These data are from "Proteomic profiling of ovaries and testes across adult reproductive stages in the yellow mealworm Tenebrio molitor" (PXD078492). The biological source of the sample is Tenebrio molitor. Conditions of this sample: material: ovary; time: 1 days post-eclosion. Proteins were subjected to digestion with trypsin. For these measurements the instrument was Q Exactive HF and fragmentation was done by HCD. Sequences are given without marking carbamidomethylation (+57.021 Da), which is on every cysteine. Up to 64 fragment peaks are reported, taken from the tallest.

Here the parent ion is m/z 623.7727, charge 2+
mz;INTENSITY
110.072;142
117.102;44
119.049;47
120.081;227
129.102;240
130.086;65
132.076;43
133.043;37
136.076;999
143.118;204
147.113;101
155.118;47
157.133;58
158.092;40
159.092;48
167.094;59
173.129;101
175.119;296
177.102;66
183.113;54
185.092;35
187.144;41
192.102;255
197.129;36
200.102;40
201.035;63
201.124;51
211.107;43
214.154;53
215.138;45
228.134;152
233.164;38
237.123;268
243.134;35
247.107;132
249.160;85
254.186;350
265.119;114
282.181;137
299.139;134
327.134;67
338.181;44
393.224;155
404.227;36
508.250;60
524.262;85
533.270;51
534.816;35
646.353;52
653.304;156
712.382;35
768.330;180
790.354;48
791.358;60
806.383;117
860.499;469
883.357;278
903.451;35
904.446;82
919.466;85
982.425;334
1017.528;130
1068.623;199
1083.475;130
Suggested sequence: YTVDDEWYR, 0.99
Modified residues: none
Theoretical neutral mass: 1245.5302 Da
Share of listed intensity explained: 39%
Cleavages seen: 8 of 8
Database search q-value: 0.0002
From protein: Tudor domain-containing protein (GEV33_003055, A0A8J6HSB3)
Organism: Tenebrio molitor
Observed mass: 1245.531 Da
Peaks accounted for:
- 136.076: Imm-Y
- 158.092: y1-17
- 159.092: Imm-W
- 175.119: y1
- 237.123: a2
- 247.107: b2-18
- 265.119: b2
- 338.181: y2
- 524.262: y3
- 653.304: y4
- 768.330: y5
- 883.357: y6
- 982.425: y7
- 1083.475: y8